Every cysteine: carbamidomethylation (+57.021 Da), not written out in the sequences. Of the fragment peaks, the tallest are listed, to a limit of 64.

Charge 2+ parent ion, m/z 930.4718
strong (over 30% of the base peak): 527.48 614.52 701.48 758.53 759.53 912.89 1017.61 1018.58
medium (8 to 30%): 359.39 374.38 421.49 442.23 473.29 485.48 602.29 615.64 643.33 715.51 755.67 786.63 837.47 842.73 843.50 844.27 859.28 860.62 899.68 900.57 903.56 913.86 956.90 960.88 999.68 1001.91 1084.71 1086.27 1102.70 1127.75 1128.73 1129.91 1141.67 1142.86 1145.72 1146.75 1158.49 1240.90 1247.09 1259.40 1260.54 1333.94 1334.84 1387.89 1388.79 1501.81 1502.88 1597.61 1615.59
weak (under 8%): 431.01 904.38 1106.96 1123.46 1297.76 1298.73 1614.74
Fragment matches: y11 at 1017.61, y8 at 758.53, y5 at 527.48, y11 M+1 at 1018.58, y6 at 614.52, y7 at 701.48, y8 M+1 at 759.53, b3 at 374.38, y12 at 1145.72, y6 M+1 at 615.64, y14 at 1387.89, y12-H2O at 1127.75, b7 at 843.50, y12 M+1 at 1146.75, b8 at 900.57, b6 at 715.51, y11-H2O at 999.68, b4 at 473.29, b10-H2O at 1084.71, y3 at 359.39, b15 at 1501.81, b10 at 1102.70, y14 M+1 at 1388.79, b5 at 602.29, b11-H2O at 1141.67, b16 M+1 at 1615.59, b15 M+1 at 1502.88, b16 at 1614.74
Best candidate: CNVVELQGTTGSSPAIAR - 0.99
Molecular formula: C76H130N24O28S
Theoretical neutral mass: 1858.9207 Da
Bonds covered: 12 of 17
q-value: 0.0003
Source protein: ABC transporter substrate-binding protein (E0H31_07590, A0A4R0BGL5)
Position in protein: 151-168
Precursor neutral mass: 1858.929 Da
Residues the ladder does not order: C1-V3, P14-A15, A17-R18

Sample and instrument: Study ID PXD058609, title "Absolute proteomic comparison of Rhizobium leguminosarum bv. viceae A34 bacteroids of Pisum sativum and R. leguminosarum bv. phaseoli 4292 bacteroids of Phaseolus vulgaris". Conditions of this sample: material: root nodule bacteroids. Protein cleavage by trypsin. Spectra were recorded on LTQ Orbitrap using CID fragmentation. Fragment masses are of low resolution, good to about 0.5 m/z.